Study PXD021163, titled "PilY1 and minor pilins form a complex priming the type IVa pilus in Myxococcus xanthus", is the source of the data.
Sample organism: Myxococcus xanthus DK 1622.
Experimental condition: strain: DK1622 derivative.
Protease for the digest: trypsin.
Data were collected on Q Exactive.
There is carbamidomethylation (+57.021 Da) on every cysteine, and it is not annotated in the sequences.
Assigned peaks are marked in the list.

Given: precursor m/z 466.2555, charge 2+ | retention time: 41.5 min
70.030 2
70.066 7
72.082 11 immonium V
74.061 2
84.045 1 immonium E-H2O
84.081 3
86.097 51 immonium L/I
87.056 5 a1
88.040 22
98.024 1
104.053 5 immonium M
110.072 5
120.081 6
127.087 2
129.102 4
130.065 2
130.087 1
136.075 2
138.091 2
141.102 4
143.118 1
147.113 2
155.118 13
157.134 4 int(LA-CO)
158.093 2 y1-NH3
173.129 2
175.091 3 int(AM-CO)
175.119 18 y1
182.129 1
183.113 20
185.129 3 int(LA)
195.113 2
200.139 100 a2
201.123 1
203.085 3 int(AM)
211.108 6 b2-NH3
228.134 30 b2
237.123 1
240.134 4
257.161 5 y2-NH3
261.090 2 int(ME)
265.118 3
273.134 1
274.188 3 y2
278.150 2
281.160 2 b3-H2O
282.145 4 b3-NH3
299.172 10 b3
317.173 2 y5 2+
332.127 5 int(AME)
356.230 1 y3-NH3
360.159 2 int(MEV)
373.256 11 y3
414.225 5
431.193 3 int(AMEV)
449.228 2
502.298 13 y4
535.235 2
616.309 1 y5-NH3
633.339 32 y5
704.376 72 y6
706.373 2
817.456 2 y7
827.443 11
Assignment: NLAMEVVR - confident
Modified residues: none; Formula: C39H70N12O12S; Theoretical neutral mass: 930.4957 Da; Precursor error: +0.8 ppm; Cleavages seen: 7 of 7; Source protein: Fructose-1,6-bisphosphatase (glpX, Q1D3Z7); Protein positions: 4-11; Precursor neutral mass: 930.496 Da; Order taken from the database: none